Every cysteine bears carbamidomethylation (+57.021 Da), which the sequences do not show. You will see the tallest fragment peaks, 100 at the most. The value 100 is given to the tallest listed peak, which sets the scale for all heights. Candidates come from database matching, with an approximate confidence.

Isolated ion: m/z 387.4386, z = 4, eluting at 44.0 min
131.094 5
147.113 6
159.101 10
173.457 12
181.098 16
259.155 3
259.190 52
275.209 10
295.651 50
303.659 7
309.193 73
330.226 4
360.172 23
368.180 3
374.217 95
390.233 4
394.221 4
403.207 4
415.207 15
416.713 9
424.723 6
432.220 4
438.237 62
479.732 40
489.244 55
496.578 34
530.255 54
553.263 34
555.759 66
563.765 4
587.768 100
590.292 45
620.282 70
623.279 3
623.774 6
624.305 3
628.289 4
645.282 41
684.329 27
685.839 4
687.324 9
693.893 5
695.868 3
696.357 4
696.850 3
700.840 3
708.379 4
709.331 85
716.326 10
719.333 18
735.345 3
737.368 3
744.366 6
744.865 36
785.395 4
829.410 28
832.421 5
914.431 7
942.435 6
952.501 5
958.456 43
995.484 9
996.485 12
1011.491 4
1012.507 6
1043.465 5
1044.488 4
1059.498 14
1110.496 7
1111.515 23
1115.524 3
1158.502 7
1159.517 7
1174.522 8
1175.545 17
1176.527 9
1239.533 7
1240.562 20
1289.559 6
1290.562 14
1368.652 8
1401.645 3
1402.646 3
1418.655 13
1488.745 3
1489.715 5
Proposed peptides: {"YKEDYIETDDKK": "99%"}
PTMs: none; Molecular formula: C68H103N15O26; Precursor mass error: +3.5 ppm; Backbone bonds with an ion: 11 of 11; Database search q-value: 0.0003; Order taken from the database: none
Peaks accounted for: z1 (131.094) | y1 (147.113) | c1 (181.098) | z2 (259.190) | y2 (275.209) | z5^2 (295.651) | c2 (309.193) | z6^2 (360.172) | z3 (374.217) | y3 (390.233) | c6^2 (415.207) | z7^2 (416.713) | c3 (438.237) | c7^2 (479.732) | z4 (489.244) | c8^2 (530.255) | c4 (553.263) | z9^2 (555.759) | c9^2 (587.768) | z5 (590.292) | z10^2 (620.282) | c10^2 (645.282) | z11^2 (684.329) | c11^2 (709.331) | c5 (716.326) | z6 (719.333) | c6 (829.410) | z7 (832.421) | c7 (958.456) | z8 (995.484) | z8+H (996.485) | c8 (1059.498) | z9+H (1111.515) | c9 (1174.522) | z10+H (1240.562) | c10 (1289.559) | z11+H (1368.652)

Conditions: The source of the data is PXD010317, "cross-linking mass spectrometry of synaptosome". The sample originates from Mus musculus. Recorded for this sample: run type: fraction series; strain: C57BL/6; material: cerebellum; extract: synaptosome fraction; treatment: DSSO cross-linking; fraction: SCX fraction 19. Digestion was done with trypsin. Peptides were fragmented with ETD and the spectra were recorded on LTQ Orbitrap Elite.